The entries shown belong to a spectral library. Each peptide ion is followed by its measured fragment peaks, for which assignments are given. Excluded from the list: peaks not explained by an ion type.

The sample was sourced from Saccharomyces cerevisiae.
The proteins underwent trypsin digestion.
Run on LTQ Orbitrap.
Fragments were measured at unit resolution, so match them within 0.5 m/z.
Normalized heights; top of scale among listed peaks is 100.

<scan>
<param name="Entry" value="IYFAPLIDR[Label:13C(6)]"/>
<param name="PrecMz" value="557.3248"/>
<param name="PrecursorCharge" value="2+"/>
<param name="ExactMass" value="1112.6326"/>
<mass>249.24 277.14 424.14 495.22 619.55 690.55 837.46</mass>
<int>13 17 9 13 40 21 100</int>
<assignment>"a2" "b2" "b3" "b4" "y5" "y6" "y7"</assignment>
</scan>
Confidence: 98%

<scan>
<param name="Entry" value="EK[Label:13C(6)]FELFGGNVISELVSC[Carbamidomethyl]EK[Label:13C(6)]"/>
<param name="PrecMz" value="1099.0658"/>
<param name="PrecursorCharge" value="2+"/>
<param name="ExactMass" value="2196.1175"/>
<mass>523.29 524.33 635.40 741.36 782.50 896.62 957.58 958.63 1011.59 1034.78 1052.54 1070.57 1071.57 1089.94 1109.64 1169.74 1222.72 1240.77 1283.68 1284.67 1340.70 1341.71 1397.72 1398.74 1544.68 1639.87</mass>
<int>65 12 17 22 31 9 69 21 10 18 8 49 26 38 12 20 21 15 12 9 36 17 100 51 67 15</int>
<assignment>"b4-NH3" "b4-NH3 isotope" "b5-H2O" "y6" "b6-H2O" "b8-H2O" "y8" "y8 isotope" "b9-NH3" "y18++" "y9-H2O" "y9" "y9 isotope" "precursor-H2O++" "b10-H2O" "y10" "b11-H2O" "b11" "y11" "y11 isotope" "y12" "y12 isotope" "y13" "y13 isotope" "y14" "y15-H2O"</assignment>
</scan>
Confidence: 99%

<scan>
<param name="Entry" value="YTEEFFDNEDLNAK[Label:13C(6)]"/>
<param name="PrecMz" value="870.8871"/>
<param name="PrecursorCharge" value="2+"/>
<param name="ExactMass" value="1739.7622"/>
<mass>451.41 505.23 523.26 566.33 609.69 642.04 652.24 670.16 695.52 729.89 738.70 780.48 789.41 799.38 809.43 817.23 906.37 924.39 932.47 1029.50 1054.42 1071.47 1072.52 1158.36 1175.29 1218.53 1219.47 1290.27 1329.61 1347.54 1476.51 1577.49</mass>
<int>11 11 12 18 5 9 20 17 8 6 10 5 9 20 33 15 5 75 12 5 8 100 4 10 8 63 5 11 6 24 17 5</int>
<assignment>"y4" "b4-H2O" "b4" "y5" "y10++" "a5" "b5-H2O" "b5" "y6" "y12-H2O++" "y12++" "y13-H2O++" "y13++ or a6" "b6-H2O" "y7" "b6" "y8-H2O" "y8" "b7" "b8-NH3" "y9-NH3" "y9" "y9 isotope" "b9-NH3" "b9" "y10" "y10 isotope" "b10" "y11-H2O" "y11" "y12" "y13"</assignment>
</scan>
Confidence: 99%

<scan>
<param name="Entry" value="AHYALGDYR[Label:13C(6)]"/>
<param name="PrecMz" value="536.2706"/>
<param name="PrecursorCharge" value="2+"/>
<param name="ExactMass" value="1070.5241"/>
<mass>209.16 354.27 372.21 373.15 443.28 500.69 527.22 629.37 630.34 700.51 701.50 863.49 864.48</mass>
<int>11 2 14 3 8 11 100 11 3 24 4 46 21</int>
<assignment>"b2" "b3-H2O" "b3" "b3 isotope" "b4" "y8++" "precursor-H2O++" "y5" "y5 isotope" "y6" "y6 isotope" "y7" "y7 isotope"</assignment>
</scan>
Confidence: 99%

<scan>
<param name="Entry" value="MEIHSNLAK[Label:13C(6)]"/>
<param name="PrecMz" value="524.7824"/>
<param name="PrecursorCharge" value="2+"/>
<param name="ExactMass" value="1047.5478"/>
<mass>233.09 261.04 338.23 374.23 394.86 515.62 538.24 675.32 676.35 788.37</mass>
<int>10 33 10 11 68 100 33 58 10 49</int>
<assignment>"a2" "b2" "y6++" "b3" "y7++" "precursor-H2O++" "y5" "y6" "y6 isotope" "y7"</assignment>
</scan>
Confidence: 98%